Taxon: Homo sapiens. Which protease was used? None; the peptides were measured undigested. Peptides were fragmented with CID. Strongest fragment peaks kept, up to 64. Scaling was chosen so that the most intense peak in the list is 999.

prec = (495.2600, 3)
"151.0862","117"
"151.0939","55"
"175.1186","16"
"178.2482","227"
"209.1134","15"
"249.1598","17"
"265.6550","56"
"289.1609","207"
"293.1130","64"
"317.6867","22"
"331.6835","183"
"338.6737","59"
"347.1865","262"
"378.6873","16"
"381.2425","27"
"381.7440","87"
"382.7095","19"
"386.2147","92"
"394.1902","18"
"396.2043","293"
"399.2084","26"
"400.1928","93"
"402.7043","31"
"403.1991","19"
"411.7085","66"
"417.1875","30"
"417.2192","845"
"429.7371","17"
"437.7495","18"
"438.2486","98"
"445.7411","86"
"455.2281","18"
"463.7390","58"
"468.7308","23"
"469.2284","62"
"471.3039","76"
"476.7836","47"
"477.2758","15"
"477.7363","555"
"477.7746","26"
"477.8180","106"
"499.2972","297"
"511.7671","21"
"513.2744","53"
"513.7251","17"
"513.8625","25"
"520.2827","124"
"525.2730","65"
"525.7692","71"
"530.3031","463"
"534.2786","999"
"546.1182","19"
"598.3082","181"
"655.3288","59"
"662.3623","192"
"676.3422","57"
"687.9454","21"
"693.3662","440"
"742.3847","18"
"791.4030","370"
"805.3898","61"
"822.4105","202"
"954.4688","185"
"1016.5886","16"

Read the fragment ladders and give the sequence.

Precursor m/z = 495.2600, charge = 3+, neutral mass = 1482.758 Da.

y ladder as read from the C-terminus, with water plus a proton (19.018) as the base:
y1 175.1186: +156.1008 = R
y2 289.1609: +114.0423 = N
y3 417.2192: +128.0583 = Q
y4 530.3031: +113.0839 = L/I
y5 693.3662: +163.0631 = Y
y6 822.4105: +129.0443 = E
Remaining mass between the last y ion and MH+: 661.35 = an unassigned stretch

Reading from the N-terminal end, the b series starts at a proton (1.007):
b 386.2147: +385.2074 = an unassigned stretch
b 499.2972: +113.0825 = L/I
b 662.3623: +163.0651 = Y
b 791.4030: +129.0407 = E
b 954.4688: +163.0658 = Y

Partial sequence: {385.2074}LYEYLQNR. Any L could be I.

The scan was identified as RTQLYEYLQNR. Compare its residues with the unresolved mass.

385.2074 = RTQ (calculated 385.207)
Total: 1482.758 Da calculated, 1482.758 Da from the precursor.

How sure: firm, 99%
Ions assigned: 175.12 is y1, 289.16 is y2, 417.22 is y3, 209.11 is y3^2, 530.30 is y4, 265.66 is y4^2, 693.37 is y5, 347.19 is y5^2, 822.41 is y6, 411.71 is y6^2, 386.21 is b3, 499.30 is b4, 662.36 is b5, 331.68 is b5^2, 791.40 is b6, 396.20 is b6^2, 954.47 is b7, 477.74 is b7^2, 534.28 is b8^2, 598.31 is b9^2, 655.33 is b10^2, 399.21 is y3-H2O, 400.19 is y3-NH3, 513.27 is y4-NH3, 676.34 is y5-NH3, 338.67 is y5-NH3^2, 805.39 is y6-NH3, 402.70 is y6-H2O^2, 403.20 is y6-NH3^2, 468.73 is b7-H2O^2, 469.23 is b7-NH3^2, 525.27 is b8-H2O^2, 525.77 is b8-NH3^2, 471.30 is a4, 742.38 is p^2, 293.11 is YE internal